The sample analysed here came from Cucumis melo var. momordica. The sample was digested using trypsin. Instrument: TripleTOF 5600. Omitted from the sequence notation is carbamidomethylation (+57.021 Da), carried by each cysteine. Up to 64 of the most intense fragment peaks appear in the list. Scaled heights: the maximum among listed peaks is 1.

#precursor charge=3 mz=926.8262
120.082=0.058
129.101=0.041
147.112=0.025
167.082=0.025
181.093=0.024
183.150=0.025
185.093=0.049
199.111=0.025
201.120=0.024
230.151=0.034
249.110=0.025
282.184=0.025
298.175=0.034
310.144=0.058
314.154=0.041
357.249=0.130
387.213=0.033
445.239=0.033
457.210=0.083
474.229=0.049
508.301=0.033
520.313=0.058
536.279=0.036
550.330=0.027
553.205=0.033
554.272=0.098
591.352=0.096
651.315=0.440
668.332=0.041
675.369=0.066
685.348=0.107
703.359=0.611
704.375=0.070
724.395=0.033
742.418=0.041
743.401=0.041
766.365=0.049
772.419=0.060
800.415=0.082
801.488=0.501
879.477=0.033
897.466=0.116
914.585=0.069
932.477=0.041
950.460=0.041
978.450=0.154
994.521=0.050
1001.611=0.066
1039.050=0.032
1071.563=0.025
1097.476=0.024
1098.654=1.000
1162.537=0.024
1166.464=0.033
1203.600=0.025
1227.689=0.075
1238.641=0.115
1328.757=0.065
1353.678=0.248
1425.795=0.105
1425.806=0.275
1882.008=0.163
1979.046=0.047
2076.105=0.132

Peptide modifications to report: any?
The answer is no.

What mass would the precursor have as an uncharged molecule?
First m/z − 1.00728, then × 3: 2777.457 Da.

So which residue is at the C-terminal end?
Lysine, i.e. K.

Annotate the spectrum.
{"120.082": "imm F", "129.101": "y1-H2O", "147.112": "y1", "167.082": "int(PS-H2O)", "185.093": "int(PS)", "230.151": "b2", "282.184": "int(PIA)", "298.175": "int(PSI)", "357.249": "y3", "457.210": "int(PPFD)", "520.313": "y4", "591.352": "y5", "651.315": "int(PPPPFD)", "668.332": "b13-H2O 2+", "675.369": "a7", "685.348": "b7-H2O", "703.359": "b7", "772.419": "a8", "800.415": "b8", "801.488": "y7", "897.466": "b9", "914.585": "y8", "994.521": "b10", "1001.611": "y9", "1098.654": "y10", "1227.689": "y11", "1238.641": "b12", "1328.757": "y12", "1353.678": "b13", "1425.795": "y13", "1882.008": "y17", "1979.046": "y18", "2076.105": "y19"}

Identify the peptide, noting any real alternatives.
TKSESGLPPPPFDPTEPSIPIAYPIK (99%)

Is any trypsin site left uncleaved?
Missed sites: 1, after K2.

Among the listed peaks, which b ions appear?
b2, b7, b8, b9, b10, b12 and b13.

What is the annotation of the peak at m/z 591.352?
That's y5 at m/z 591.352, in other words the last 5 residues (AYPIK), charge 1+.